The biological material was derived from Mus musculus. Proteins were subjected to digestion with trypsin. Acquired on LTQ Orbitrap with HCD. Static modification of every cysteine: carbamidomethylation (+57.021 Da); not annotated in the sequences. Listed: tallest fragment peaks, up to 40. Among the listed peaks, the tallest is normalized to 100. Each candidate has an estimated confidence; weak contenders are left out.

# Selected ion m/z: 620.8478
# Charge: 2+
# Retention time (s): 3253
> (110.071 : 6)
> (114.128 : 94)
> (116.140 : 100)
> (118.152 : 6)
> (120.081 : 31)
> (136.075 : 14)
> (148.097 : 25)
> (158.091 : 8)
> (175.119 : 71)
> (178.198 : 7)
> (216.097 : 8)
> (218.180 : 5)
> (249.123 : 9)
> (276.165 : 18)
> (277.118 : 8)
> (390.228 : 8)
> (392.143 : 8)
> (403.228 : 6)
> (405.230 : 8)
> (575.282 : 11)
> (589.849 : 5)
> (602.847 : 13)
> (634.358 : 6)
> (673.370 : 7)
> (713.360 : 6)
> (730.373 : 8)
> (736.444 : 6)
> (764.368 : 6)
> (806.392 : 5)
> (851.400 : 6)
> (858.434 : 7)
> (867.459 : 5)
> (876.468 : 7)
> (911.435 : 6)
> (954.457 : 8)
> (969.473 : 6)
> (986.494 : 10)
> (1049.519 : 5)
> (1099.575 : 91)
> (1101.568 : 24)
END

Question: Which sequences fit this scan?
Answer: [Dimethyl]-ILQGAPETLDR
ID confidence: fairly high

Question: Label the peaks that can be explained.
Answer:
- a(1), 114.128
- y(10), 1099.575
- y(1), 175.119
- y(9), 986.494
- y(1)-NH3, 158.091
- y(6), 730.373
- y(8), 858.434
- y(3), 403.228
- y(9)-NH3, 969.473